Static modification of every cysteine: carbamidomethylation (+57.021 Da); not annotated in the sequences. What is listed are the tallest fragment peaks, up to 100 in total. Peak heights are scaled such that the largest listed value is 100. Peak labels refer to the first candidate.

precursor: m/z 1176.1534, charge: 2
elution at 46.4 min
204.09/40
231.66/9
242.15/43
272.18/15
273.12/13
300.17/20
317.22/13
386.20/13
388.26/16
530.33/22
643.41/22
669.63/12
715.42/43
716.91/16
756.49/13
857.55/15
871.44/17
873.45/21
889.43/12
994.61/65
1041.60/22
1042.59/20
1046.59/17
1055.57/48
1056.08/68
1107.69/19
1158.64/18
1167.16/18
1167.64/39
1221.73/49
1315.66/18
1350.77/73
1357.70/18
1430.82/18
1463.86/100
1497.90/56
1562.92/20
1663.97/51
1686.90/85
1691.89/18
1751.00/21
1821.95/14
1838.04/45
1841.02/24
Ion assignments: b2 = 242.15 | internal QSG = 273.12 | y3 = 317.22 | b4 = 386.20 | y4 = 388.26 | y6 = 530.33 | y7 = 643.41 | y8 = 756.49 | y9 = 857.55 | y10 = 994.61 | y21-H2O^2+ = 1046.59 | y21^2+ = 1055.57 | y11 = 1107.69 | precursor-H2O^2+ = 1167.16 | precursor-NH3^2+ = 1167.64 | y12 = 1221.73 | y13 = 1350.77 | b13 = 1357.70 | y14 = 1463.86 | y15 = 1562.92 | y16 = 1663.97 | b16-NH3 = 1691.89 | y17 = 1751.00 | b17 = 1821.95 | y18 = 1838.04
Top candidate: IQSGQSSTVIENIHTIIAAAAVK, secure, 99%
Mods: none; Elemental formula: C102H175N29O34; Error: +2.8 ppm; Explained intensity: 59%; From protein: Ubiquitin carboxyl-terminal hydrolase 24 (USP24, Q9UPU5); Protein's organism: Homo sapiens; Measured neutral mass: 2350.292 Da

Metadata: Sample species: Homo sapiens. The sample: run type: fraction series; strain: MHCC97H; material: cells; health: hepatocellular carcinoma; method: Q Exactive, data-dependent LC-MS/MS; fraction: fraction 20. Fragment ions were generated by HCD.